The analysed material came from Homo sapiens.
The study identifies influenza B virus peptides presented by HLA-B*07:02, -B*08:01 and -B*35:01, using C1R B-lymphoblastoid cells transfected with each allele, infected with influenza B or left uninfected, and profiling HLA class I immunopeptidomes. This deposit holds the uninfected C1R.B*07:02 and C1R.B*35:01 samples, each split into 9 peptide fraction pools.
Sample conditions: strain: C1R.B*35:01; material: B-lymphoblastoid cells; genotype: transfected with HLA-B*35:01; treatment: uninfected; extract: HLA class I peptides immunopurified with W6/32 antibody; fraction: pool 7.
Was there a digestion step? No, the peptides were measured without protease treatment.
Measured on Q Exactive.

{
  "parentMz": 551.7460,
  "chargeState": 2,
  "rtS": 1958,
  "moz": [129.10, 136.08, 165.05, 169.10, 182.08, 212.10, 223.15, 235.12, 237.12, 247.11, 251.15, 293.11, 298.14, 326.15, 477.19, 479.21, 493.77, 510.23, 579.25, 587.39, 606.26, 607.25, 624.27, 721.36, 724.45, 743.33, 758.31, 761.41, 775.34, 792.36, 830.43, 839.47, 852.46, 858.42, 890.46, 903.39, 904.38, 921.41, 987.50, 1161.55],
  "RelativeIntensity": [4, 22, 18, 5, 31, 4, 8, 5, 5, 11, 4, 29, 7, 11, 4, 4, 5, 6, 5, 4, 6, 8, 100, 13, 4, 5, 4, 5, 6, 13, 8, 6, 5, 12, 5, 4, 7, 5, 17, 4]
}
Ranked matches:
  SPNPNNPAEY (good)
Formula: C47H67N13O18; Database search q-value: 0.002; Protein: Zinc finger FYVE domain-containing protein 9 (ZFYVE9, O95405); Measured neutral mass: 1101.477 Da; Residues the ladder does not order: S1-N5, P7-A8
Assigned peaks: 182.08 y1; 479.21 y4; 510.23 b5; 624.27 b6; 792.36 b8; 921.41 b9; 293.11 y2-H2O; 606.26 b6-H2O; 607.25 b6-NH3; 775.34 b8-NH3; 903.39 b9-H2O; 904.38 b9-NH3; 169.10 internal PA; 212.10 internal PN; 298.14 internal PAE; 326.15 internal NPN; 136.08 imm Y